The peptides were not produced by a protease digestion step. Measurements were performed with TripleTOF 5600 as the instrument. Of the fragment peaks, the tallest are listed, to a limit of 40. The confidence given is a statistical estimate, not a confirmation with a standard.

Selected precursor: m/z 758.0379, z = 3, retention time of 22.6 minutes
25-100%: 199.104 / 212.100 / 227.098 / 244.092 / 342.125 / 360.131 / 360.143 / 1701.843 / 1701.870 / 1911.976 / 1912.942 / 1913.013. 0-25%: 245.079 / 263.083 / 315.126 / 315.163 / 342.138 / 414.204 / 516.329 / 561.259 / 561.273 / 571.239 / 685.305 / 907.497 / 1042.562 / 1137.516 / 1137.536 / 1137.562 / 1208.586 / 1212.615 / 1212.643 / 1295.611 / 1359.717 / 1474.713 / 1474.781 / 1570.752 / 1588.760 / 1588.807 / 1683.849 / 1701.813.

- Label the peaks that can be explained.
  y2	263.083
y3	360.143
y5	571.239
b3	244.092
b5	414.204
b6	561.273
b12	1212.643
b13	1359.717
b14	1474.713
b15	1588.760
b16	1701.870
b18	1912.942
y2-H2O	245.079
y3-H2O	342.125
y17-H2O	1911.976
b9-H2O	907.497
b15-H2O	1570.752
b16-H2O	1683.849
internal PN	212.100

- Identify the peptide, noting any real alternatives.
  {"AGDVAFVKHSTVFDNLPNPED": "99%"}

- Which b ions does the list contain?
  b3, b5, b6, b12, b13, b14, b15, b16 and b18.

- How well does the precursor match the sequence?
  The theoretical m/z is 758.0342, which gives an error of +4.9 ppm.

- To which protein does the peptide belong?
  Serotransferrin (TF, Q29443, Bos taurus), residues 222 to 242.